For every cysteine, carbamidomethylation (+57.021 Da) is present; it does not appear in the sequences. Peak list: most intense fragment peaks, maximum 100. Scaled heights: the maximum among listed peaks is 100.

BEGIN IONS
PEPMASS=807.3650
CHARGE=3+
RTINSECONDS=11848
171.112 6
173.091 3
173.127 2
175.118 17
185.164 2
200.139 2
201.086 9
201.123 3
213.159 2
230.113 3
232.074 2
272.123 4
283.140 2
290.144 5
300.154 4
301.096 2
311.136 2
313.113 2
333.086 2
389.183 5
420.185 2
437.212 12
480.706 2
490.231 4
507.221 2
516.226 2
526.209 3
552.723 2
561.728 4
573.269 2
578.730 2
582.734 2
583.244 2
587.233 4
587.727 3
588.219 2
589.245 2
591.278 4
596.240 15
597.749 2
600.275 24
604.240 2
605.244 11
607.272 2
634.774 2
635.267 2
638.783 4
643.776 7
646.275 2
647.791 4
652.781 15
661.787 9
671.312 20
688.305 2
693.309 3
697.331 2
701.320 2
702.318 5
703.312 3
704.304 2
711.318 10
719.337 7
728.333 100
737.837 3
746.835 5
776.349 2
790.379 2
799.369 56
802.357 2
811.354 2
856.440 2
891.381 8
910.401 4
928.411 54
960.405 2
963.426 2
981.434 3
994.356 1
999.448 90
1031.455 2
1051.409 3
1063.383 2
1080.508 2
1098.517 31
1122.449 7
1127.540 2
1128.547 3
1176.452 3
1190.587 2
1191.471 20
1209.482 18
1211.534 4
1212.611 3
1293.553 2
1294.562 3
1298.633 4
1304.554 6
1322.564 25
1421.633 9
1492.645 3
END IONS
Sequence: KM[+15.9949]ETTQGDCAALVAEAGAYFDR
Estimated confidence: 99%
Other candidates: none in contention
Formula: C101H158N28O37S2
Mass error: -2.2 ppm
Explained intensity: 80%
Cleavages seen: 12 of 21
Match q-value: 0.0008
Fragment matches: 175.118 y_1, 290.144 y_2, 437.212 y_3, 600.275 y_4, 671.312 y_5, 728.333 y_6, 799.369 y_7, 928.411 y_8, 999.448 y_9, 1098.517 y_10, 607.272 b_5, 1209.482 b_11, 605.244 b_11 2+, 1322.564 b_12, 661.787 b_12 2+, 1421.633 b_13, 711.318 b_13 2+, 746.835 b_14 2+, 811.354 b_15 2+, 420.185 y_3-NH3, 583.244 y_4-NH3, 910.401 y_8-H2O, 981.434 y_9-H2O, 1080.508 y_10-H2O, 1191.471 b_11-H2O, 596.240 b_11-H2O 2+, 1304.554 b_12-H2O, 652.781 b_12-H2O 2+, 702.318 b_13-H2O 2+, 737.837 b_14-H2O 2+, 802.357 b_15-H2O 2+, 1294.562 a_12, 171.112 internal VA, 173.091 internal AE-CO, 185.164 internal LV-CO, 201.086 internal AE, 213.159 internal LV, 230.113 internal TQ, 232.074 internal CA, 272.123 internal AEA, 283.140 internal YF-CO, 300.154 internal VAE, 311.136 internal YF, 333.086 internal GDC

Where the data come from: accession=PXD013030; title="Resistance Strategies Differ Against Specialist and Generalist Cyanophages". Protease: trypsin. Fragment spectra were generated by HCD and measured on Q Exactive.